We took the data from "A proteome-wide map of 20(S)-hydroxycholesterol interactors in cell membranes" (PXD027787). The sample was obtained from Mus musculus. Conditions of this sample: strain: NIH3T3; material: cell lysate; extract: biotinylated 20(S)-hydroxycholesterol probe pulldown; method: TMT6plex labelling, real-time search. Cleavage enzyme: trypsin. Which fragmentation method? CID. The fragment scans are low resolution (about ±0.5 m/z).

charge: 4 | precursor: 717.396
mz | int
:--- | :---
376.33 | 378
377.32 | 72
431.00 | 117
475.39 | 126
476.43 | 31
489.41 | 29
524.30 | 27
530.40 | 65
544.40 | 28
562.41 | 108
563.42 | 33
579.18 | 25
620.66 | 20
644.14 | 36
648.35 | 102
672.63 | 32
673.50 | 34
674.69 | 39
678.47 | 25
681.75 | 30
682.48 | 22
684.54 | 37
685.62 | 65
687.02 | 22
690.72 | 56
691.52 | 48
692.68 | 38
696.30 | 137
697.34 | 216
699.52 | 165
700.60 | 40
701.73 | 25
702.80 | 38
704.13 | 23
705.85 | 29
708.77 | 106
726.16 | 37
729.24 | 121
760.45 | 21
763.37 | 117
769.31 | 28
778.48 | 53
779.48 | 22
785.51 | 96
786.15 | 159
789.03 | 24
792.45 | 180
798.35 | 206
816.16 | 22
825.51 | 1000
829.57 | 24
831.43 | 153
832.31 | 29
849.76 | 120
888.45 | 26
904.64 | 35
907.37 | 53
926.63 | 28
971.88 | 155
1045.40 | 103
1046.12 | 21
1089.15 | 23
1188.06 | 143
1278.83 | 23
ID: [TMT6plex]-K[TMT6plex]SSVPAEEGLIQDEFSESVK[TMT6plex] (high, 99%)
Modifications: a TMT 6/10/11-plex tag on the N-terminus, a TMT 6/10/11-plex tag on K1 and a TMT 6/10/11-plex tag on K20
Calculated monoisotopic mass: 2865.5580 Da
Explained intensity: 33%
Cleavages seen: 9 of 19
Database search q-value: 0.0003
Species: Mus musculus
Precursor neutral mass: 2865.555 Da
Order taken from the database: K1-V4, P5-L10, D13-E14, S16-E17
Peak annotations: y1 = 376.33; y1 isotope = 377.32; b4^2 = 431.00; y2 = 475.39; y2 isotope = 476.43; y3-H2O = 544.40; y3 = 562.41; y3 isotope = 563.42; y4-H2O = 673.50; y10^2 = 705.85; b10^2 = 729.24; y5-H2O = 760.45; y5 = 778.48; y5 isotope = 779.48; b11^2 = 785.51; b12^2 = 849.76; b14^2 = 971.88; b15^2 = 1045.40; b18-H2O^2 or b18-NH3^2 = 1188.06